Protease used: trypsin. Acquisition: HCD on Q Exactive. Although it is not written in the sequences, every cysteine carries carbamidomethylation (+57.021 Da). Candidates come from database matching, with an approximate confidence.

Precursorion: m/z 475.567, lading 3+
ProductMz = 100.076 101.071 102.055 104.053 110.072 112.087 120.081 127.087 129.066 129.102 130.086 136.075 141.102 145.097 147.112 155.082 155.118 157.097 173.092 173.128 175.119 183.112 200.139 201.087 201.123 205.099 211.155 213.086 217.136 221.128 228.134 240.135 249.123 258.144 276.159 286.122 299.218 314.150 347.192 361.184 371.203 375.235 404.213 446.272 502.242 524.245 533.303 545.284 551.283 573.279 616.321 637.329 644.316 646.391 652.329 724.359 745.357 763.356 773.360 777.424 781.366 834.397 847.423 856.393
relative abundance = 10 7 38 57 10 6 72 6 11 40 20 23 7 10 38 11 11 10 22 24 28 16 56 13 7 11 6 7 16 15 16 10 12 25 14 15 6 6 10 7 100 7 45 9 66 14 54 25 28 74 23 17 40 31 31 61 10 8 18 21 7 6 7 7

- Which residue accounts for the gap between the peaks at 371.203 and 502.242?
  With a residue mass of 131.040, methionine (M) matches the gap of 131.039.

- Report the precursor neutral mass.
  By the relation M = (m/z − 1.00728) × 3, M is 1423.679 Da.

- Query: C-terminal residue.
  Lysine (K).

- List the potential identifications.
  {"RVDMAAETFGAEK": "99%"}

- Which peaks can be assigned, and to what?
  147.112 is y1, 347.192 is y3, 404.213 is y4, 551.283 is y5, 652.329 is y6, 781.366 is y7, 371.203 is b3, 502.242 is b4, 573.279 is b5, 644.316 is b6, 773.360 is b7, 129.102 is y1-H2O, 130.086 is y1-NH3, 258.144 is y2-H2O, 763.356 is y7-H2O, 834.397 is y8-H2O, 120.081 is b2-NH3++, 314.150 is b6-NH3++, 856.393 is b8-H2O, 545.284 is a5, 616.321 is a6, 101.071 is internal GA-CO, 129.066 is internal GA, 173.092 is internal AE-CO, 201.087 is internal AE, 221.128 is internal TF-CO, 249.123 is internal TF, 102.055 is Imm-E, 104.053 is Imm-M, 112.087 is Imm-R-NH3